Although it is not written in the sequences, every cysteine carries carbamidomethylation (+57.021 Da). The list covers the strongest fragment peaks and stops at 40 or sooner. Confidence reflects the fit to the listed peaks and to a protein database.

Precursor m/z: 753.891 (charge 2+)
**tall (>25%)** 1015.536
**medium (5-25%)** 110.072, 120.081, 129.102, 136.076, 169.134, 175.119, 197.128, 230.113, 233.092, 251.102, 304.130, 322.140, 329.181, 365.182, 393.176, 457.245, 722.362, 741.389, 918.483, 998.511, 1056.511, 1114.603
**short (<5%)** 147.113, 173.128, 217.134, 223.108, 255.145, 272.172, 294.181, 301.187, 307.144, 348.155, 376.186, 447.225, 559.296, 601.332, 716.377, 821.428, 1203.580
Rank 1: YSAAVPPVYTWPR, 99%
Mods: none
Calculated monoisotopic mass: 1505.7667 Da
Share of listed intensity explained: 77%
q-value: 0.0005
Order taken from the database: Y1-S2, T10-W11
Marked peaks:
y1 175.12
y2 272.17
y4 559.30
y5 722.36
y6 821.43
y7 918.48
y8 1015.54
y9 1114.60
b2 251.10
b3 322.14
b4 393.18
y2-NH3 255.15
y8-NH3 998.51
b2-H2O 233.09
b3-H2O 304.13
a2 223.11
a4 365.18
internal VP-CO 169.13
internal VP 197.13
internal SAA 230.11
internal VPP 294.18
internal SAAV 329.18
internal PPVY 457.25
imm Y 136.08

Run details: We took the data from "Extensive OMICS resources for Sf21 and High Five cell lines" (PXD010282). Species listed for the study: Spodoptera frugiperda and Trichoplusia ni. Conditions of this sample: strain: Sf21; material: cells; extract: tryptic peptides, high pH reversed-phase prefractionated; method: MaxQuant Andromeda peak list, HCD FTMS. Proteins were cut into peptides with trypsin. Charge deconvolution was applied to those fragments whose charge was readable.